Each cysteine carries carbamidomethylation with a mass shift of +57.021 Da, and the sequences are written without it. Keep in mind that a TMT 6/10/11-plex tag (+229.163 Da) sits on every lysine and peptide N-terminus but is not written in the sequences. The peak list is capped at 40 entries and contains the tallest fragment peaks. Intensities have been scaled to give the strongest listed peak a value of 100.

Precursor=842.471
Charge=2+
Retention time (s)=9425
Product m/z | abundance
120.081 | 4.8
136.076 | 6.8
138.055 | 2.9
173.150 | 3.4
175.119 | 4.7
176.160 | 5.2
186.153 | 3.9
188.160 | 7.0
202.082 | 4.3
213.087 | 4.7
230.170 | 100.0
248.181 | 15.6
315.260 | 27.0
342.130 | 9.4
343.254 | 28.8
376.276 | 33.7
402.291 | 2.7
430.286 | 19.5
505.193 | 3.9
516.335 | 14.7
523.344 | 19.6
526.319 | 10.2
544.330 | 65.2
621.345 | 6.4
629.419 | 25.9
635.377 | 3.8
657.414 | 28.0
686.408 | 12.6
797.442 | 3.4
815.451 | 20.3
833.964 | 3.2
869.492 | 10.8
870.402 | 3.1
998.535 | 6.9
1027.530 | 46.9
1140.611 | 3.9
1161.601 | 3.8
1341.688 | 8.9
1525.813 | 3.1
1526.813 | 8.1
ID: ISNIPDEYFK
Confidence: 99%
Share of listed intensity explained: 89%; Source protein: Lumican (LUM, P51884); Residues: 217-226; Measured neutral mass: 1682.927 Da; Order not fixed by the main ion series: P5-D6
Annotation: 120.081 immonium F, 136.076 immonium Y, 202.082 internal SN, 213.087 internal PD, 230.170 intact tag, 315.260 a1, 342.130 internal PDE, 343.254 b1, 376.276 y1, 402.291 a2, 430.286 b2, 505.193 internal PDEY, 516.335 a3, 523.344 y2, 526.319 b3-H2O, 544.330 b3, 629.419 a4, 657.414 b4, 686.408 y3, 797.442 y4-H2O, 815.451 y4, 833.964 prec-NH3²⁺, 869.492 b6, 998.535 b7, 1027.530 y6, 1140.611 y7, 1161.601 b8, 1341.688 y9

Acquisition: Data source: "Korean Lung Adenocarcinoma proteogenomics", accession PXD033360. Sample from Homo sapiens. The sample: material: lung tissue; clinical group: never-smoker lung adenocarcinoma without EGFR or ALK alteration; extract: tryptic peptides, high-pH reversed-phase fraction, global proteome; fraction: 18. Cleavage enzyme: trypsin. Which instrument and fragmentation? Q Exactive and HCD.